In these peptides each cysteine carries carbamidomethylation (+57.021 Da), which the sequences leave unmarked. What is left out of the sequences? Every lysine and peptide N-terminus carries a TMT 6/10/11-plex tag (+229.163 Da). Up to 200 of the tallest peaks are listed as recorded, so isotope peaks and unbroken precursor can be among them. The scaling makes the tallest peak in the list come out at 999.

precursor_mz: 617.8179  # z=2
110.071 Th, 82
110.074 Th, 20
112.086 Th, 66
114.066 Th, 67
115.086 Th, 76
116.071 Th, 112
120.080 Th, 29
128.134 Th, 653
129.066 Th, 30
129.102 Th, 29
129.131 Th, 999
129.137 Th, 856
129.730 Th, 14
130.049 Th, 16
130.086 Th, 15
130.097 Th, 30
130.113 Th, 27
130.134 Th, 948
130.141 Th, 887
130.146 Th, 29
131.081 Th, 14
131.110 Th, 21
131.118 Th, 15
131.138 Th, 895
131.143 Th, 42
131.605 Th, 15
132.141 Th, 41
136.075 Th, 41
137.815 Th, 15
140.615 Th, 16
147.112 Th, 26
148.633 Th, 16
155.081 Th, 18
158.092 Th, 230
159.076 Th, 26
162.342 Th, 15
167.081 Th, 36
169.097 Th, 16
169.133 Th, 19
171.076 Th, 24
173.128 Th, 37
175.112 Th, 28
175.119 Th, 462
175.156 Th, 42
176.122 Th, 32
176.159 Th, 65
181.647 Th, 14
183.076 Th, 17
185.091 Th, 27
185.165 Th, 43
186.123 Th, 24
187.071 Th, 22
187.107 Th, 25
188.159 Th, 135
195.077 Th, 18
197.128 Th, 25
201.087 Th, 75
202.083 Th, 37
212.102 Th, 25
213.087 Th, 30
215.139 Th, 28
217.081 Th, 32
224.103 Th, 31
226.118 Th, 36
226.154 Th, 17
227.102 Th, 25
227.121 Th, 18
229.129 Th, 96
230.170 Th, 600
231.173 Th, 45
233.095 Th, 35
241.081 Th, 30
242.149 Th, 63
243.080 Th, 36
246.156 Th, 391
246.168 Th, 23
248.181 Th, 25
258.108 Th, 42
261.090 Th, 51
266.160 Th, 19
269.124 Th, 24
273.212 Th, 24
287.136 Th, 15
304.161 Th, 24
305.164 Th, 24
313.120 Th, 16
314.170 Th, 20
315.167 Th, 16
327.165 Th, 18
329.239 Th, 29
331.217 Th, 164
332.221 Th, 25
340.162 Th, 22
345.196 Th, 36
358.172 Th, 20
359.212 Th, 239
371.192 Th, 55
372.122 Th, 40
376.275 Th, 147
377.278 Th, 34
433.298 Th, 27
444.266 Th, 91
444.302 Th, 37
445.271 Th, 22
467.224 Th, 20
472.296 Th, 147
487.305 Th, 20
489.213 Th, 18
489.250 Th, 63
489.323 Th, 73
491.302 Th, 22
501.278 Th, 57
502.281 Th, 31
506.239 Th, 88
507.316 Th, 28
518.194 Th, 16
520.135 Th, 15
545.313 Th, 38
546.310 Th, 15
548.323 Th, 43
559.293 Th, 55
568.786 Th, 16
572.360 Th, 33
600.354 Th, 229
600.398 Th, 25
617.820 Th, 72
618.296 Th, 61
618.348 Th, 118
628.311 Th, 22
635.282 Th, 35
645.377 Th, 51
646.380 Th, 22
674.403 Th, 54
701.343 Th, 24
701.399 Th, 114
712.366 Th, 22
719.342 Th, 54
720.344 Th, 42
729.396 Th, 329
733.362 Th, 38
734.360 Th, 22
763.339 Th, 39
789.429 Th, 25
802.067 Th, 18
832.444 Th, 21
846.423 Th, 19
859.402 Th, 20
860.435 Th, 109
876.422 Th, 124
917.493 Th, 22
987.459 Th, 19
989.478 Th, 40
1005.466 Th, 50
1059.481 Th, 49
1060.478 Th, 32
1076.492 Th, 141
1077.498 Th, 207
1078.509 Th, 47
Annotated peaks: {"175.119": "y1+", "246.156": "y2+", "506.239": "y4+", "635.282": "y5+", "763.339": "y6+", "876.422": "y7+", "359.212": "b1+", "472.296": "b2+", "600.354": "b3+", "729.396": "b4+", "860.435": "b5+", "989.478": "b6+", "158.092": "y1-NH3+", "229.129": "y2-NH3+", "358.172": "y3-NH3+", "489.213": "y4-NH3+", "859.402": "y7-NH3+", "712.366": "b4-NH3+", "331.217": "a1+", "444.302": "a2+", "572.360": "a3+", "701.399": "a4+", "832.444": "a5+", "617.820": "precursor++", "183.076": "int(EA-H2O)", "201.087": "int(EA)", "233.095": "int(EM-CO)", "242.149": "int(LQ)", "243.080": "int(EM-H2O)", "258.108": "int(QE)", "261.090": "int(EM)", "371.192": "int(LQE)", "518.194": "int(QEME)", "112.086": "R-NH3 immonium", "230.170": "tag ion", "128.134": "reporter ion", "129.131": "reporter ion", "129.137": "reporter ion", "130.134": "reporter ion", "130.141": "reporter ion", "130.146": "reporter ion", "131.138": "reporter ion", "131.143": "reporter ion", "132.141": "reporter ion M+1", "176.122": "y1+ M+1", "231.173": "tag ion M+1", "332.221": "a1+ M+1"}
Proposed peptide: ELQEMEAR
Assignment confidence: almost certain, 99%
PTMs: only the fixed ones
Elemental formula: C48[13C]4H88N13[15N]O18S
Theoretical neutral mass: 1233.6226 Da
Precursor mass error: -1.1 ppm
Explained intensity: 70%
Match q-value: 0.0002
Neutral mass: 1233.621 Da

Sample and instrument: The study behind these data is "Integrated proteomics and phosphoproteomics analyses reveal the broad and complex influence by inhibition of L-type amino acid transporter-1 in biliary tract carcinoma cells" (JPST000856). Organism(s): Homo sapiens. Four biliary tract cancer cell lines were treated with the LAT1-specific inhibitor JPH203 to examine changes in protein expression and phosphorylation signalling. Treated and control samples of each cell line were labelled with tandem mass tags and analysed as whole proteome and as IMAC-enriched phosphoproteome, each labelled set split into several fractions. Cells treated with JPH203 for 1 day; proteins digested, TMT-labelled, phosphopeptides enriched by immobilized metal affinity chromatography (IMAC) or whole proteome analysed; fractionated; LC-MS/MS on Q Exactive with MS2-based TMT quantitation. The sample: strain: KKU-100; material: biliary tract cancer cells; extract: whole proteome. Protease: trypsin. These spectra were measured on Q Exactive.